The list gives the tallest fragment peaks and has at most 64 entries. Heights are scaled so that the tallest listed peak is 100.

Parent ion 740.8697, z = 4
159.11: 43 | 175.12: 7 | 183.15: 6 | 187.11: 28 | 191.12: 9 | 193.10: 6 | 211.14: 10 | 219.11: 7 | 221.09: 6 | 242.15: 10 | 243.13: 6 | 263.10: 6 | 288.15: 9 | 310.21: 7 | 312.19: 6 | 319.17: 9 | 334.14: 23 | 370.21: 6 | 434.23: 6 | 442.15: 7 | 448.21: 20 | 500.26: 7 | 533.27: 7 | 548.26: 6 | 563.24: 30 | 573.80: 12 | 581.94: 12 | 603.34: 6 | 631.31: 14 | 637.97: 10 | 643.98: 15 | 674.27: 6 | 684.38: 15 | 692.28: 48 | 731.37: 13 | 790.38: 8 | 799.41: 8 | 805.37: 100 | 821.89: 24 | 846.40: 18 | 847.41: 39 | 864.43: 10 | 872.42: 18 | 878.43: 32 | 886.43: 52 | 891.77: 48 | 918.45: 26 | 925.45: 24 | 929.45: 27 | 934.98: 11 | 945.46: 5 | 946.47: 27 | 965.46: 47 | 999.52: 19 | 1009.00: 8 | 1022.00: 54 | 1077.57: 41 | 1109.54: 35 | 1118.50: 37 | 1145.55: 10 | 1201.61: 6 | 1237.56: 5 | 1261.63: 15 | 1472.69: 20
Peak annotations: y1 = 175.12, y3 = 319.17, y4 = 448.21, y5 = 563.24, y6 = 692.28, y7 = 805.37, y8 = 918.45, y13 = 1472.69, y19++ = 1118.50, y23+++ = 891.77, y24+++ = 925.45, b2 = 187.11, b3 = 288.15, b17++ = 965.46, b17+++ = 643.98, b18++ = 1022.00, b25+++ = 929.45, y6-H2O = 674.27, a2 = 159.11, int. PL-CO = 183.15, int. PL = 211.14, int. LE = 243.13, int. PLV = 310.21, int. TPL = 312.19
First choice: SVTPLVKPHNFMHPDDNLILEDESGR 0.90
Chemical formula: C129H202N36O42S
Monoisotopic mass: 2959.4498 Da
Explained intensity: 52%
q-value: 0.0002
Neutral mass: 2959.450 Da
Order taken from the database: S1-V2, P4-K7, P8-H13, P14-N17, S24-G25
Likely interfering peptide: AGLQYVGPDLDAMK/2 at m/z 739.37, with b3 = 242.15, b4 = 370.21, b5 = 533.27, y8 = 846.40, y9 = 945.46

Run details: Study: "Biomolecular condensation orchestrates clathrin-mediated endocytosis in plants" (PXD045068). Taxon: Arabidopsis thaliana. Recorded for this sample: strain: PSB-D; material: cell suspension culture. Enzymatic digestion was performed using trypsin. Note that the instrument was Q Exactive.